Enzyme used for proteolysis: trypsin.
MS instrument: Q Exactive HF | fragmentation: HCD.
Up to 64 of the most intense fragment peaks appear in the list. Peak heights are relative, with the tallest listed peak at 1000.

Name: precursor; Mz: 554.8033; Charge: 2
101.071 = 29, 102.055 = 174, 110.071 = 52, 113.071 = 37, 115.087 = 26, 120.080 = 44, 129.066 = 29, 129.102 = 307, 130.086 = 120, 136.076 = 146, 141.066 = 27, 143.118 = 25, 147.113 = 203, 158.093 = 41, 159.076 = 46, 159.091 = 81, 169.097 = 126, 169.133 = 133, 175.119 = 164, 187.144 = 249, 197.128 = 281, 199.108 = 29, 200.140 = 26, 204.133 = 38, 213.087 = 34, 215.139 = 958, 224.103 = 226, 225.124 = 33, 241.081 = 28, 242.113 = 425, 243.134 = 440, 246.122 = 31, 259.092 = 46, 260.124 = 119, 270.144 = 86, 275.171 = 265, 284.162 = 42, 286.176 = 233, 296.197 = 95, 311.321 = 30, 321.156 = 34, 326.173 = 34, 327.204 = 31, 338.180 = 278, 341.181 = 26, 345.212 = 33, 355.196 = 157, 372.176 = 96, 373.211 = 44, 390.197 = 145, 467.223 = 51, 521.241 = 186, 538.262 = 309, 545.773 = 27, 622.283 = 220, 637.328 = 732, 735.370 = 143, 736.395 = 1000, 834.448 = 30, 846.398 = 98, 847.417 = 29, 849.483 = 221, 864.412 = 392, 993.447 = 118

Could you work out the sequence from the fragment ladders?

Given a precursor m/z of 554.8033 and a charge of 2+, the neutral mass equals 1107.592 Da.

For the y series, read from the C-terminus and start from water plus a proton (19.018):
y1 175.119: +156.101 = R
y2 338.180: +163.061 = Y
y3 467.223: +129.043 = E
y4 538.262: +71.039 = A
y5 637.328: +99.066 = V
y6 736.395: +99.067 = V
y7 849.483: +113.088 = L/I
Mass difference, last y ion to MH+: 259.12 = a mass that would fit C(+57.02) + V, or K + M, or M + Q

Take a proton (1.007) as the start and read the b series from the N-terminus:
b2 159.076: +158.069 = a mass that would fit A + S, or G + T
b3 260.124: +101.048 = T
b4 373.211: +113.087 = L/I

These steps get as far as {158.069}TLVVAEYR, leaving the gaps open. Each L may be isoleucine.

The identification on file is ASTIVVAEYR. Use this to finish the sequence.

- AS: calculated 158.069, observed 158.069
The peptide's calculated mass is 1107.592 Da.

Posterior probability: 99%
Peak annotations:
102.055	imm. E
136.076	imm. Y
141.066	b2-H2O+
158.093	y1-NH3+
159.076	b2+
175.119	y1+
242.113	b3-H2O+
260.124	b3+
321.156	y2-NH3+
338.180	y2+
345.212	a4+
355.196	b4-H2O+
373.211	b4+
467.223	y3+
538.262	y4+
637.328	y5+
736.395	y6+
849.483	y7+
Another precursor seems to contribute: LEELTMDGAK/2 at m/z 553.77, with y1+ 147.113, b2+ 243.134, y3+ 275.171, b3+ 372.176, y4+ 390.197, y5+ 521.241, y6+ 622.283, y7+ 735.370, y8+ 864.412, y9+ 993.447